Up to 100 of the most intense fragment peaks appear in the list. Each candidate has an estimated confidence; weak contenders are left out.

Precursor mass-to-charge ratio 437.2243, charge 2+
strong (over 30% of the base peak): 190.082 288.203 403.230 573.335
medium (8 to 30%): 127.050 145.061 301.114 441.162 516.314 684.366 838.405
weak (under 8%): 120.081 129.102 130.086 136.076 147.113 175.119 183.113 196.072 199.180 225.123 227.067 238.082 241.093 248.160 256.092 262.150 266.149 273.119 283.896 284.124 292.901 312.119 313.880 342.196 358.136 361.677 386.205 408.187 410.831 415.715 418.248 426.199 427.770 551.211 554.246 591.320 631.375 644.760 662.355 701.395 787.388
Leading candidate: (cam)-DQGIDLR
Conf.: fair, 75%
Runners-up: D(cam)QGIDLR (speculative, 15%)
The peaks do not settle the modification site.
Neutral mass: 872.434 Da
Annotated peaks (first sequence): 175.12 y1 | 288.20 y2 | 403.23 y3 | 516.31 y4 | 573.34 y5 | 701.40 y6 | 301.11 b2 | 358.14 b3 | 386.21 y3-NH3 | 684.37 y6-NH3 | 342.20 y6-H2O++ | 145.06 a1 | 273.12 a2

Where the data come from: Proteolysis: trypsin. Measurements were performed with Orbitrap Fusion Lumos as the instrument. Where isotope peaks gave a fragment's charge, it was converted to its singly charged m/z.